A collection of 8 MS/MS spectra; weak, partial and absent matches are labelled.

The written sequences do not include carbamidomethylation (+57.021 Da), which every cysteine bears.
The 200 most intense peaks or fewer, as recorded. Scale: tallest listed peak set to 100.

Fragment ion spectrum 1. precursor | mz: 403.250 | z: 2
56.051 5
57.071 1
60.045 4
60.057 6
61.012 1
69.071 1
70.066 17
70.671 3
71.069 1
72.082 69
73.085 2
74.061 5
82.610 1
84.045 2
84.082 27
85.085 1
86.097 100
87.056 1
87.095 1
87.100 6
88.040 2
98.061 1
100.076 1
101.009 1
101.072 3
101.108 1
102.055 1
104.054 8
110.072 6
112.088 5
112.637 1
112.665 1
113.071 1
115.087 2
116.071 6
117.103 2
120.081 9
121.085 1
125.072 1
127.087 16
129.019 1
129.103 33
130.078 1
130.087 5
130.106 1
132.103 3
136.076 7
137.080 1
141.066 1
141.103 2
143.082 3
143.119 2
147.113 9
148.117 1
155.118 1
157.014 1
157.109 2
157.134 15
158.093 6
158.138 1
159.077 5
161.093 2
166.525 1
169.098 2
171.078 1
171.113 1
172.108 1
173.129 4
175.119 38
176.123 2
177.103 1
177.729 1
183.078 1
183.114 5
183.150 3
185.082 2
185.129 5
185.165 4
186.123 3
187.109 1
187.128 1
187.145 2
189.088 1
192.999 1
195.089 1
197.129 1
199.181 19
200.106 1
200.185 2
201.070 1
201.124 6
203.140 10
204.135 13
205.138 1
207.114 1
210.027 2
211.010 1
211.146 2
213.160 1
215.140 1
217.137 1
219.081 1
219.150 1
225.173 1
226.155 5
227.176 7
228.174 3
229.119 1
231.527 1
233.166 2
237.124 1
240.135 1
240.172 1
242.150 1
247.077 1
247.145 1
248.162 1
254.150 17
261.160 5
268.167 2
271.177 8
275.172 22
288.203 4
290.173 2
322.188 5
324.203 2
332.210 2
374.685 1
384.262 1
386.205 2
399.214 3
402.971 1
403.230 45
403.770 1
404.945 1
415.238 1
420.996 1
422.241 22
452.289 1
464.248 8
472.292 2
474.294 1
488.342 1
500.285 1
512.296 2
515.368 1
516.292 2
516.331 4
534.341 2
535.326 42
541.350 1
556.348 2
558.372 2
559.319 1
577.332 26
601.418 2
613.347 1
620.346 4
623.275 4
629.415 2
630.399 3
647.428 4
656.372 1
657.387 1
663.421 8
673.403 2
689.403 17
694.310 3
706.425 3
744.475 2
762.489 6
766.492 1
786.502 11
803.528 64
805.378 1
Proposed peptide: VK(+43.01)IFAGK [90%]
Molecular formula: C38H64N10O9
Monoisotopic mass: 804.4858 Da
Backbone bonds with an ion: 6 of 6
Measured neutral mass: 804.485 Da
Order not shown by the fragments: none
Ion assignments:
| m/z | ion |
|---|---|
| 72.08 | imm V |
| 73.09 | imm V isotope |
| 84.08 | imm K-NH3 |
| 85.09 | imm K-NH3 isotope |
| 86.10 | imm L/I |
| 87.10 | imm L/I isotope |
| 101.11 | imm K |
| 120.08 | imm F |
| 121.09 | imm F isotope |
| 129.10 | y1-H2O |
| 130.09 | y1-NH3 |
| 130.11 | y1-H2O isotope |
| 147.11 | y1 |
| 148.12 | y1 isotope |
| 186.12 | y2-H2O |
| 187.11 | y2-NH3 |
| 187.13 | y2-H2O isotope |
| 204.14 | y2 |
| 205.14 | y2 isotope |
| 254.15 | b2-NH3 |
| 268.17 | y5^2+ |
| 271.18 | b2 |
| 275.17 | y3 |
| 384.26 | b3 |
| 422.24 | y4 |
| 535.33 | y5 |
| 689.40 | y6-NH3 |
| 706.43 | y6 |

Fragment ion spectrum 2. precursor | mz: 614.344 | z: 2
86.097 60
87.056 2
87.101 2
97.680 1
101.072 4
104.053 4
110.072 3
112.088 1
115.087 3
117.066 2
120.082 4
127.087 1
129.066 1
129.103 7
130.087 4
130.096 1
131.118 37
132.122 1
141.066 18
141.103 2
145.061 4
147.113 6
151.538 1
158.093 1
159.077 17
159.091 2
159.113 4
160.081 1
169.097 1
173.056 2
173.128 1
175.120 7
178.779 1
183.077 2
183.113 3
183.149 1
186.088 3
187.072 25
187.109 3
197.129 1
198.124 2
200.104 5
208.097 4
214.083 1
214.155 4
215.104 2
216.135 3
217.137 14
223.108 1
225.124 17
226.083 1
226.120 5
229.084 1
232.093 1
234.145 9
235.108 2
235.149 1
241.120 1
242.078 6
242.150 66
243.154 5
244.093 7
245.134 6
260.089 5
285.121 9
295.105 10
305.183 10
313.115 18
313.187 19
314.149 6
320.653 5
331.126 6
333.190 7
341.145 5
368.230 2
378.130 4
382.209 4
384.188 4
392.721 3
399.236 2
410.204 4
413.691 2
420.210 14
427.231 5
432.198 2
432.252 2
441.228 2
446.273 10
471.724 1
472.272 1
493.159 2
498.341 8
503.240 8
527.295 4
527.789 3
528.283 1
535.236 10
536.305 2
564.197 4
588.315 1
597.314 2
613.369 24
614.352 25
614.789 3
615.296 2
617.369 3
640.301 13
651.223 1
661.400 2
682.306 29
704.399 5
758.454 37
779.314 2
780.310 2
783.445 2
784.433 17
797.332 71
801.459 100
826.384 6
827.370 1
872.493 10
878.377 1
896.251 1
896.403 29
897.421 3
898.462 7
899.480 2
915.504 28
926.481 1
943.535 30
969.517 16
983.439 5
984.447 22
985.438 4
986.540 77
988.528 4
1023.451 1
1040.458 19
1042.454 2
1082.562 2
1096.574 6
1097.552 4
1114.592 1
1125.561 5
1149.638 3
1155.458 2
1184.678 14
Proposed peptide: LQANPSK(+43.01)IASR [90%]
Molecular formula: C51H90N18O17
Monoisotopic mass: 1226.6731 Da
Backbone bonds with an ion: 9 of 10
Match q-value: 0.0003
Measured neutral mass: 1226.673 Da
Order not shown by the fragments: A9-S10
Ion assignments:
| m/z | ion |
|---|---|
| 86.10 | imm L/I |
| 87.06 | imm N |
| 87.10 | imm L/I isotope |
| 101.07 | imm Q |
| 112.09 | imm R-NH3 |
| 141.07 | int AS-H2O |
| 158.09 | y1-NH3 |
| 159.08 | int AS |
| 160.08 | int AS isotope |
| 175.12 | y1 |
| 186.09 | int AN |
| 200.10 | int QA |
| 214.16 | a2 |
| 225.12 | b2-NH3 |
| 242.15 | b2 |
| 243.15 | b2 isotope |
| 313.19 | b3 |
| 314.15 | int QAN |
| 333.19 | y3 |
| 392.72 | y7-NH3^2+ |
| 399.24 | a4 |
| 410.20 | b4-NH3 |
| 427.23 | b4 |
| 446.27 | y4 |
| 527.30 | b10^2+ |
| 617.37 | y5 |
| 704.40 | y6 |
| 783.45 | y7-H2O |
| 784.43 | y7-NH3 |
| 801.46 | y7 |
| 915.50 | y8 |
| 969.52 | y9-NH3 |
| 986.54 | y9 |
| 1114.59 | y10 |

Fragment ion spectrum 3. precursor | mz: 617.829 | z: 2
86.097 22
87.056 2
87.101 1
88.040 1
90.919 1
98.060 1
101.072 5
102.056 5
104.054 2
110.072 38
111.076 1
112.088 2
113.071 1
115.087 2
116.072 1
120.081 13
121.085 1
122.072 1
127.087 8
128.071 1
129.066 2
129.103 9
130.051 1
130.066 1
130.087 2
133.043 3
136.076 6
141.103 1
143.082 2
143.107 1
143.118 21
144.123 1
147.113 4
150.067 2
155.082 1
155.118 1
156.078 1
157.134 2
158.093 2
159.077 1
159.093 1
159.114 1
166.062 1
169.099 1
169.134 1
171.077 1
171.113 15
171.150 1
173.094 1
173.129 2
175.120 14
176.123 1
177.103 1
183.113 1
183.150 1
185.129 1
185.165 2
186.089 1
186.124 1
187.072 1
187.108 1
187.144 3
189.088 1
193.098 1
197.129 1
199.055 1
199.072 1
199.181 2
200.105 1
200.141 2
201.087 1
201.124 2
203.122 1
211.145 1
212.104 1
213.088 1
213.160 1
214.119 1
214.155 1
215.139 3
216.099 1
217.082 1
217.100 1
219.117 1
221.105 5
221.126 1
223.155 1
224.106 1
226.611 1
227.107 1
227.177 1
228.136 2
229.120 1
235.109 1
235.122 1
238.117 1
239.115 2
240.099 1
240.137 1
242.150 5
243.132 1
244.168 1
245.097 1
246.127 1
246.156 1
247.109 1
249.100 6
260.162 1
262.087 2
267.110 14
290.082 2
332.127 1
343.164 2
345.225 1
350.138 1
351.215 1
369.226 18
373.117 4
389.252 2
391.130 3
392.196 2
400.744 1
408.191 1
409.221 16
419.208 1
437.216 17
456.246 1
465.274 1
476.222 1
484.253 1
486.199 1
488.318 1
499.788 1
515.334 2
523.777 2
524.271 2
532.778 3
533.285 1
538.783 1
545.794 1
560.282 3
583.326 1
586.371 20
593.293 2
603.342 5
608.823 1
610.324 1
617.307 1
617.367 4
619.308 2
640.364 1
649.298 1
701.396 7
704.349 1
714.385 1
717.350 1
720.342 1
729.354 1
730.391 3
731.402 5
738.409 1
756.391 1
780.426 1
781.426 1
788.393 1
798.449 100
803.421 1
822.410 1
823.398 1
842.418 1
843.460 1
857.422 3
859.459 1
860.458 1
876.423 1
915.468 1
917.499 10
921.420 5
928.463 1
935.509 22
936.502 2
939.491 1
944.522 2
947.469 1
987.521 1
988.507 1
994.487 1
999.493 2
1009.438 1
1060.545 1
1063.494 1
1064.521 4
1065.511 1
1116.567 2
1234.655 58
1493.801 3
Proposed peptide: GIEHPDAGVALR [99%]
Molecular formula: C53H87N17O17
Monoisotopic mass: 1233.6466 Da
Backbone bonds with an ion: 9 of 11
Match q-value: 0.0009
Measured neutral mass: 1233.643 Da
Order not shown by the fragments: G1-I2, G8-V9
Ion assignments:
| m/z | ion |
|---|---|
| 86.10 | imm L/I |
| 87.10 | imm L/I isotope |
| 88.04 | imm D |
| 101.07 | int AG-CO |
| 102.06 | imm E |
| 110.07 | imm H |
| 111.08 | imm H isotope |
| 112.09 | imm R-NH3 |
| 129.07 | int AG |
| 143.12 | a2 |
| 144.12 | a2 isotope |
| 157.13 | int AL-CO |
| 158.09 | y1-NH3 |
| 159.08 | int DA-CO |
| 171.11 | b2 |
| 175.12 | y1 |
| 176.12 | y1 isotope |
| 185.13 | int AL |
| 187.07 | int DA |
| 213.09 | int PD |
| 228.14 | int AGV |
| 235.12 | int HP |
| 239.12 | int EH-CO |
| 249.10 | int EH-H2O |
| 267.11 | int EH |
| 343.16 | int DAGV |
| 409.22 | a4 |
| 419.21 | b4-H2O |
| 437.22 | b4 |
| 515.33 | y5 |
| 523.78 | y10-H2O^2+ |
| 524.27 | y10-NH3^2+ |
| 532.78 | y10^2+ |
| 586.37 | y6 |
| 608.82 | parent-H2O^2+ |
| 649.30 | b6 |
| 701.40 | y7 |
| 781.43 | y8-NH3 |
| 798.45 | y8 |
| 876.42 | b9 |
| 917.50 | y9-H2O |
| 935.51 | y9 |
| 947.47 | b10 |
| 1060.55 | b11 |
| 1234.66 | parent |

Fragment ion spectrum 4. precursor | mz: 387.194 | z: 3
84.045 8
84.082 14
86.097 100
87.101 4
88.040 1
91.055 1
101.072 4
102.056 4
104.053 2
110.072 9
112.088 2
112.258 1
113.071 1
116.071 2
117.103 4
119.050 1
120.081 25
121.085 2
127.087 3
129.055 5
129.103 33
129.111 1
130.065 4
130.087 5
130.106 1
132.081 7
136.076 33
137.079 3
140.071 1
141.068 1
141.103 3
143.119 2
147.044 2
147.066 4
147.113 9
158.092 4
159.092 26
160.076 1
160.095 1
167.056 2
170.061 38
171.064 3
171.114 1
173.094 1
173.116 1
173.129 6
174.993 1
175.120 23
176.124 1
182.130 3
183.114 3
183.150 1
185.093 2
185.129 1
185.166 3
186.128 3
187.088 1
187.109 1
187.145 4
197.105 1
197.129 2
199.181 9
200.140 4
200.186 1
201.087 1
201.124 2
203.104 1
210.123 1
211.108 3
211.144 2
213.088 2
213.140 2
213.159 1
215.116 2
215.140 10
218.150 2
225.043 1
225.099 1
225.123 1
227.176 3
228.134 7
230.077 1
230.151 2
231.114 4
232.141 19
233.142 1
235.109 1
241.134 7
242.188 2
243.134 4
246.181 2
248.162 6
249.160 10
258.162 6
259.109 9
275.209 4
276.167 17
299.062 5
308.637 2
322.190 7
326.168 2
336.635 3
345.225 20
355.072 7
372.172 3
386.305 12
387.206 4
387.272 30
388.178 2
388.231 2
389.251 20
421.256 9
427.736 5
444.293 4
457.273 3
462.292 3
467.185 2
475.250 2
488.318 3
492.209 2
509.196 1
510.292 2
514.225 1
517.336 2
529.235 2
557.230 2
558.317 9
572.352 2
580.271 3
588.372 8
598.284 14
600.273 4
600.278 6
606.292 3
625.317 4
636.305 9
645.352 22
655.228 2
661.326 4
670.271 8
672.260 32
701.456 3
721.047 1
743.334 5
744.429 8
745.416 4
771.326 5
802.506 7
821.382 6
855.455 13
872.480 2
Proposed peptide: (+43.01)-EQQQDVITR [80%]
Measured neutral mass: 1158.560 Da
Ion assignments:
| m/z | ion |
|---|---|
| 84.05 | imm E-H2O |
| 86.10 | imm L/I |
| 87.10 | imm L/I isotope |
| 88.04 | imm D |
| 101.07 | imm Q |
| 102.06 | imm E |
| 112.09 | imm R-NH3 |
| 158.09 | y1-NH3 |
| 175.12 | y1 |
| 176.12 | y1 isotope |
| 276.17 | y2 |
| 389.25 | y3 |
| 488.32 | y4 |
| 529.24 | a4 |
| 557.23 | b4 |
| 655.23 | b5-NH3 |
| 672.26 | b5 |
| 743.33 | a6 |
| 771.33 | b6 |

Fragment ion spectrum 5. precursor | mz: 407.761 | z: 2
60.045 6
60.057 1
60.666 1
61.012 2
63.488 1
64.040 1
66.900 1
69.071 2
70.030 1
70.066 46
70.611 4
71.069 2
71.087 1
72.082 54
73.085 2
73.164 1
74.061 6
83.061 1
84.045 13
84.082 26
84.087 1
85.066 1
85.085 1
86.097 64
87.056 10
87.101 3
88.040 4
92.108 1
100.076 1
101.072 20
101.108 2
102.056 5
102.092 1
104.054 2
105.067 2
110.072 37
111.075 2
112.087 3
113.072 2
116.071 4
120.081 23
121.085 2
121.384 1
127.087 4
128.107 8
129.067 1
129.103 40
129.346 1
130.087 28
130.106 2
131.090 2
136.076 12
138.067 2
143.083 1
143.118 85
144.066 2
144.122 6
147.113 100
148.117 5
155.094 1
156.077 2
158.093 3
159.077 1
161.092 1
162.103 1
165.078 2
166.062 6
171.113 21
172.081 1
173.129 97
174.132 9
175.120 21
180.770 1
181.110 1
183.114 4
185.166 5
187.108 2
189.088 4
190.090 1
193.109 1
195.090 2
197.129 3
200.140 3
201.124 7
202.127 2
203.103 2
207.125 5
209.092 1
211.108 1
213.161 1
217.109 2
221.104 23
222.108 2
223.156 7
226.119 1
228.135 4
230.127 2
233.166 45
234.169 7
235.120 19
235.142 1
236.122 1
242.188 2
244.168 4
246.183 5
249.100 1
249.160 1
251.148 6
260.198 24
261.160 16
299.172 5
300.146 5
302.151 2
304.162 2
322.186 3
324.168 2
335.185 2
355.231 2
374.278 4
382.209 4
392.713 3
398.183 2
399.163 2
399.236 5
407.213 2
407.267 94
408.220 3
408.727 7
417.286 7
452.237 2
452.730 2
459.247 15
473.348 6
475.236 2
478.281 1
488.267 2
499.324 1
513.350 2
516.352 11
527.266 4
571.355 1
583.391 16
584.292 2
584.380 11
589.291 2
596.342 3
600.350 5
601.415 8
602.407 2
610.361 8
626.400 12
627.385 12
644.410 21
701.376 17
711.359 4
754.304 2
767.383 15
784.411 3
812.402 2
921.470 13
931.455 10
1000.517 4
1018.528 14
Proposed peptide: AVQVK(+43.01)VK [90%]
Molecular formula: C36H67N11O10
Monoisotopic mass: 813.5072 Da
Backbone bonds with an ion: 5 of 6
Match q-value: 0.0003
Measured neutral mass: 813.507 Da
Order not shown by the fragments: A1-V2
Ion assignments:
| m/z | ion |
|---|---|
| 72.08 | imm V |
| 73.09 | imm V isotope |
| 84.05 | imm Q-NH3 |
| 84.08 | imm K-NH3 |
| 85.09 | imm K-NH3 isotope |
| 101.07 | imm Q |
| 101.11 | imm K |
| 129.10 | y1-H2O |
| 130.09 | y1-NH3 |
| 130.11 | y1-H2O isotope |
| 131.09 | y1-NH3 isotope |
| 143.12 | a2 |
| 144.12 | a2 isotope |
| 147.11 | y1 |
| 148.12 | y1 isotope |
| 171.11 | b2 |
| 246.18 | y2 |
| 299.17 | b3 |
| 399.24 | int QVK(+43.01) |
| 417.29 | y3 |
| 499.32 | y4-NH3 |
| 516.35 | y4 |
| 627.39 | y5-NH3 |
| 644.41 | y5 |

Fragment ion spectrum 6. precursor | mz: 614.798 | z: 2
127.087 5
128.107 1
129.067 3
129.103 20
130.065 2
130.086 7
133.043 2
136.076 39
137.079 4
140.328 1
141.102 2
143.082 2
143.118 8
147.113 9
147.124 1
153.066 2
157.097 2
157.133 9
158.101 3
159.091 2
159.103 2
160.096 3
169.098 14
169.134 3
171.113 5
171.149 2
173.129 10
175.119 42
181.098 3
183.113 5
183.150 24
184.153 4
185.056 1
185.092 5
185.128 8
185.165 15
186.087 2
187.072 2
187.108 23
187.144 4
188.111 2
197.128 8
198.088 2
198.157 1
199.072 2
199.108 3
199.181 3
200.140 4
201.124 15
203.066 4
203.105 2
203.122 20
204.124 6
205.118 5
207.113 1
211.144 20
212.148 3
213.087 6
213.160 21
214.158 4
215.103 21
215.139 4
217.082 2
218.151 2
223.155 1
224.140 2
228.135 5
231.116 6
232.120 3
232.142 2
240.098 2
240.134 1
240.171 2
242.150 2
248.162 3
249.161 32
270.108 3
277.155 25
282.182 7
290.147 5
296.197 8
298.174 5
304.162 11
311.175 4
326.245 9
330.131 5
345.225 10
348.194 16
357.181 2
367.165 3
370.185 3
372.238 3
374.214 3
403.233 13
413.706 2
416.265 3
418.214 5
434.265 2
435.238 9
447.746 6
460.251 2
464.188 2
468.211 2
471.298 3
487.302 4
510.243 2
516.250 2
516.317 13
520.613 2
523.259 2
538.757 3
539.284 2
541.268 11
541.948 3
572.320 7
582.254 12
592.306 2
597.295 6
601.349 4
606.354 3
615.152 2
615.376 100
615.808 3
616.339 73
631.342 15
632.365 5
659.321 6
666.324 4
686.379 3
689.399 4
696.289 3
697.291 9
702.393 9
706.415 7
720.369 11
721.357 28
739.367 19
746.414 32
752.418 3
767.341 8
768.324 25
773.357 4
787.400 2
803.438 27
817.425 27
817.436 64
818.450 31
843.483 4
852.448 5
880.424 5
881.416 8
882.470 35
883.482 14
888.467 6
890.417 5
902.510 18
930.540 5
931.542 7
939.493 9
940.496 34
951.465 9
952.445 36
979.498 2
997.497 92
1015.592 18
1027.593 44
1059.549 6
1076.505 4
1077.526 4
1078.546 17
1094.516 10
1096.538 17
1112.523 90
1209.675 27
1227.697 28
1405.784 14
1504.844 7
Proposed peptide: YLAIAN(+0.98)YEDR [85%]
Molecular formula: C55H81N13O19
Monoisotopic mass: 1227.5772 Da
Backbone bonds with an ion: 7 of 9
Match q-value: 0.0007
Measured neutral mass: 1227.581 Da
Order not shown by the fragments: Y1-L2, Y7-E8
Ion assignments:
| m/z | ion |
|---|---|
| 136.08 | imm Y |
| 137.08 | imm Y isotope |
| 175.12 | y1 |
| 249.16 | a2 |
| 277.16 | b2 |
| 290.15 | y2 |
| 348.19 | b3 |
| 468.21 | y8-NH3^2+ |
| 582.25 | y4 |
| 697.29 | y5 |
| 768.32 | y6 |
| 881.42 | y7 |
| 952.45 | y8 |

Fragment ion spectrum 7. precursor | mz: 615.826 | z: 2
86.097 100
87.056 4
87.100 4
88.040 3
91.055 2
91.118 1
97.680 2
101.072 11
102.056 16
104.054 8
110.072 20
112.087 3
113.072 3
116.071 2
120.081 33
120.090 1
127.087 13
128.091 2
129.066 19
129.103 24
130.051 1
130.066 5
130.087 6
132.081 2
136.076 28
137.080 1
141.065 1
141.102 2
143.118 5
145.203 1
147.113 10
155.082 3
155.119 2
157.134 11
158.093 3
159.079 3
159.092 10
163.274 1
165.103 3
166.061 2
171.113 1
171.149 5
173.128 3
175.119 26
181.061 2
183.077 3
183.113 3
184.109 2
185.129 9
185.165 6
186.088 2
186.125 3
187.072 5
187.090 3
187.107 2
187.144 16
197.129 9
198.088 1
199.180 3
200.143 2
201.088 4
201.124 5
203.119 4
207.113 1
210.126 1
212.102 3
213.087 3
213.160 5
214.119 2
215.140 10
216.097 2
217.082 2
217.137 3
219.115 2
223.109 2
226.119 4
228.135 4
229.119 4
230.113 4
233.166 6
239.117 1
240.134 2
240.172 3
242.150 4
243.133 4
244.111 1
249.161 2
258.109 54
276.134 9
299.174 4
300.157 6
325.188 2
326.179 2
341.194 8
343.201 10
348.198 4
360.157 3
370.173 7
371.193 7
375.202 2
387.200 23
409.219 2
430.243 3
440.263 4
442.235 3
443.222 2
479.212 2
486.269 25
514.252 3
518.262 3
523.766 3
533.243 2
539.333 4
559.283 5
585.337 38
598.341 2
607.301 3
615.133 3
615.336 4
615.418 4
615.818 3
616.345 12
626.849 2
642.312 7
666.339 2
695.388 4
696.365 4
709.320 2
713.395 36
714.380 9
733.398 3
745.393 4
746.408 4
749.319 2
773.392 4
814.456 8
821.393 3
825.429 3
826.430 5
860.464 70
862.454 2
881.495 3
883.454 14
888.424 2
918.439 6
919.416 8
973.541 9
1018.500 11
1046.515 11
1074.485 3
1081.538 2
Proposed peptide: AGEIFQVVPS(+27.99)R [90%]
Molecular formula: C55H87N15O17
Monoisotopic mass: 1229.6404 Da
Backbone bonds with an ion: 8 of 10
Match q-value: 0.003
Measured neutral mass: 1229.637 Da
Order not shown by the fragments: A1-G2, P9-S10
Ion assignments:
| m/z | ion |
|---|---|
| 86.10 | imm L/I |
| 87.10 | imm L/I isotope |
| 101.07 | a2 |
| 102.06 | imm E |
| 112.09 | imm R-NH3 |
| 120.08 | imm F |
| 129.07 | b2 |
| 158.09 | y1-NH3 |
| 175.12 | y1 |
| 187.07 | int GE |
| 197.13 | int VP |
| 213.09 | int PS(+27.99) |
| 215.14 | int EI-CO |
| 228.14 | int QV |
| 230.11 | a3 |
| 243.13 | int EI |
| 258.11 | b3 |
| 276.13 | int FQ |
| 300.16 | int GEI |
| 343.20 | a4 |
| 348.20 | y6-H2O^2+ |
| 370.17 | y3-NH3 |
| 371.19 | b4 |
| 375.20 | int FQV |
| 387.20 | y3 |
| 486.27 | y4 |
| 518.26 | b5 |
| 585.34 | y5 |
| 695.39 | y6-H2O |
| 696.37 | y6-NH3 |
| 713.40 | y6 |
| 745.39 | b7 |
| 860.46 | y7 |
| 973.54 | y8 |

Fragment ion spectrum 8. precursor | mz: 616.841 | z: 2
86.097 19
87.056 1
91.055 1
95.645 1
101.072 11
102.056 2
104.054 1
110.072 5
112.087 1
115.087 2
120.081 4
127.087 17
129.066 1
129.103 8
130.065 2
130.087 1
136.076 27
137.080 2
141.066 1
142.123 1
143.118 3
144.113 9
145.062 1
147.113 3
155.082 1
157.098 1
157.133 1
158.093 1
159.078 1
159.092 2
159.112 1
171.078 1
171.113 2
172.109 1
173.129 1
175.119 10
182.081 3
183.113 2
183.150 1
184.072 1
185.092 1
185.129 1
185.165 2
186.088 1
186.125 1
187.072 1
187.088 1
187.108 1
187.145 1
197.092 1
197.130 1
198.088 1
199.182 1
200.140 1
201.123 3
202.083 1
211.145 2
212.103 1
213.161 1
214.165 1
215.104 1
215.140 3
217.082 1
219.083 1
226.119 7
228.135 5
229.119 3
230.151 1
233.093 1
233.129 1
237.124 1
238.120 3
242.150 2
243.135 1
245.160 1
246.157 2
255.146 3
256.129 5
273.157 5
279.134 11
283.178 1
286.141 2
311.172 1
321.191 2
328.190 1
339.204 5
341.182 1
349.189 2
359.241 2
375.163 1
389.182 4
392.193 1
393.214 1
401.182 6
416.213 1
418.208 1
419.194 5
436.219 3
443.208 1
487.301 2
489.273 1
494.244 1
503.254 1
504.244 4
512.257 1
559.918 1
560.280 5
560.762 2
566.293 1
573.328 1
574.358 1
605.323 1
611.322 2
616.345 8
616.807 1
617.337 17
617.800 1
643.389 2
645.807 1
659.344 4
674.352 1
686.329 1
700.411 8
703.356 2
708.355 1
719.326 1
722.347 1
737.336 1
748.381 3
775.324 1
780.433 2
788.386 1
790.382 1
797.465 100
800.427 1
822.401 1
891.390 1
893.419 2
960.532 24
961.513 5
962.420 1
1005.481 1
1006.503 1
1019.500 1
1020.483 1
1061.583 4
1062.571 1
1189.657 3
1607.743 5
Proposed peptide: K(+43.01)TYPGGVQALR [65%]; alternatively (+43.01)-KTYPGGVQALR [25%]
Measured neutral mass: 1231.667 Da
Ion assignments, taking the likeliest candidate:
| m/z | ion |
|---|---|
| 86.10 | imm L/I |
| 101.07 | imm Q |
| 112.09 | imm R-NH3 |
| 127.09 | int PG-CO |
| 129.10 | int GV-CO |
| 136.08 | imm Y |
| 137.08 | imm Y isotope |
| 144.11 | a1 |
| 155.08 | int PG |
| 157.10 | int GV |
| 157.13 | int AL-CO |
| 158.09 | y1-NH3 |
| 175.12 | y1 |
| 185.13 | int AL |
| 200.14 | int VQ-CO |
| 212.10 | int PGG |
| 228.14 | int VQ |
| 245.16 | a2 |
| 255.15 | b2-H2O |
| 256.13 | b2-NH3 |
| 273.16 | b2 |
| 311.17 | int PGGV |
| 359.24 | y3 |
| 418.21 | b3-H2O |
| 419.19 | b3-NH3 |
| 436.22 | b3 |
| 487.30 | y4 |
| 643.39 | y6 |
| 700.41 | y7 |
| 780.43 | y8-NH3 |
| 797.47 | y8 |
| 960.53 | y9 |
| 1061.58 | y10 |

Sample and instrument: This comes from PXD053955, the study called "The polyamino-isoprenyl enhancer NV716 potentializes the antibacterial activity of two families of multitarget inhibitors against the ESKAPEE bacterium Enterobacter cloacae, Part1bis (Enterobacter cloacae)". Species: Enterobacter cloacae. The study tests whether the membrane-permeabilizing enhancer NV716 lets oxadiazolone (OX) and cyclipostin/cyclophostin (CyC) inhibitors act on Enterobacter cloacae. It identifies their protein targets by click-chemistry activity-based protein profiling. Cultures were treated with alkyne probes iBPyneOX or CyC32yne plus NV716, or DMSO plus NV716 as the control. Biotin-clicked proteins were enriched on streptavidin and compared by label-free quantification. Digestion protease: trypsin. MS used: Q Exactive Plus. Fragments with a clear isotope pattern were recalculated as singly charged ions.